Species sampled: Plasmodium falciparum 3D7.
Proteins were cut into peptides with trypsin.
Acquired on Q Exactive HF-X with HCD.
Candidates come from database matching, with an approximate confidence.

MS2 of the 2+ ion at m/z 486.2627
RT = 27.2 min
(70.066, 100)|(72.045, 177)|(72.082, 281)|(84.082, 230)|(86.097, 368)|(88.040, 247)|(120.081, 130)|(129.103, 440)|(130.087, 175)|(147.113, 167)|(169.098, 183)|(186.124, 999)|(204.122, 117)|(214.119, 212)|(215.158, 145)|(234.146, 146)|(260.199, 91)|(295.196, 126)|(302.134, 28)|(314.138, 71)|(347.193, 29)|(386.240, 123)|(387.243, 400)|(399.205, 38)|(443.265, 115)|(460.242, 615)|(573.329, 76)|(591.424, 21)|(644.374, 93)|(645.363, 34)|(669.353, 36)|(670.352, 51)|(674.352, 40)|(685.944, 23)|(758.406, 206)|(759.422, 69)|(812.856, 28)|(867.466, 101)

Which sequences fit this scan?
NVNALPESK - 99%

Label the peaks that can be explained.
147.113 y1 +K | 234.146 y2 +S | 460.242 y4 +PE | 573.329 y5 +L | 644.374 y6 +A | 758.406 y7 +N | 214.119 b2 +NV | 399.205 b4 +NA | 129.103 y1-H2O | 130.087 y1-NH3 | 186.124 a2 | 314.138 int. PES | 70.066 immonium P | 72.082 immonium V | 84.082 immonium K-NH3 | 86.097 immonium L/I

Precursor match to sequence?
Theory gives m/z 486.2615; the error is then +2.6 ppm.

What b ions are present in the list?
b2 and b4.

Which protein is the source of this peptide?
Small ribosomal subunit protein eS1 (RPS3A, O97313), residues 242 to 250.